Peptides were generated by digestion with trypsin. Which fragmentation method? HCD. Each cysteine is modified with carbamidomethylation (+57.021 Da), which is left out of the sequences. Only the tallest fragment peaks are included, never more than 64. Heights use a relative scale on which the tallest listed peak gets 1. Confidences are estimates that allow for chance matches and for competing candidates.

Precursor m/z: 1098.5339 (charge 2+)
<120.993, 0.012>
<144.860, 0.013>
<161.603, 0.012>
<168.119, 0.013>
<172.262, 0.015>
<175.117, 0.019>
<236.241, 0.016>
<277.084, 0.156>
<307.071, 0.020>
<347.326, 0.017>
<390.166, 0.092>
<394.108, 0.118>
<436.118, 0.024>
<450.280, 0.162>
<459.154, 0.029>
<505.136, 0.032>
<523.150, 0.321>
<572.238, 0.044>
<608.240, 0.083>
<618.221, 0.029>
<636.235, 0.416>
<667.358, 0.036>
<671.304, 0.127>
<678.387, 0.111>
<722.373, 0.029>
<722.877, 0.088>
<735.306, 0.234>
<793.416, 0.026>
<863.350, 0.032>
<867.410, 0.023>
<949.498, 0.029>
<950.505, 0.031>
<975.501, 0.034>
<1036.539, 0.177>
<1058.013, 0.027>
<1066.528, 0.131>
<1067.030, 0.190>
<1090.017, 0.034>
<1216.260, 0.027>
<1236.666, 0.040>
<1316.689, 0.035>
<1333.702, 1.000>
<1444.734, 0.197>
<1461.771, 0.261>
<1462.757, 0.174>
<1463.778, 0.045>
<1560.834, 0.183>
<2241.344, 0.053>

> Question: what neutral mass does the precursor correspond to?
The calculation (m/z − 1.00728) × 2 returns 2195.053 Da.

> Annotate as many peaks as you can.
175.117 -> y1, 450.280 -> y3, 678.387 -> y5, 793.416 -> y6, 949.498 -> y8, 1036.539 -> y9, 1236.666 -> y11, 1333.702 -> y12, 667.358 -> y12^2, 1461.771 -> y13, 1560.834 -> y14, 975.501 -> y17^2, 394.108 -> b3, 523.150 -> b4, 636.235 -> b5, 735.306 -> b6, 863.350 -> b7, 1316.689 -> y12-17, 1444.734 -> y13-17, 722.373 -> y13-18^2, 722.877 -> y13-17^2, 459.154 -> b4-64, 505.136 -> b4-18, 572.238 -> b5-64, 618.221 -> b5-18, 671.304 -> b6-64, 608.240 -> a5, 1066.528 -> p-64^2, 1090.017 -> p-17^2, 277.084 -> int. M[Oxidation]E, 390.166 -> int. M[Oxidation]EL, 950.505 -> y8 13C, 1067.030 -> p-64^2 13C

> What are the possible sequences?
DMM[Oxidation]ELVQPSISGVDLDKFR
ID confidence: 95%

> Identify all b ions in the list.
b3, b4, b5, b6 and b7.

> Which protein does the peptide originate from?
Secretagogin (SCGN, O76038), residues 228 to 246.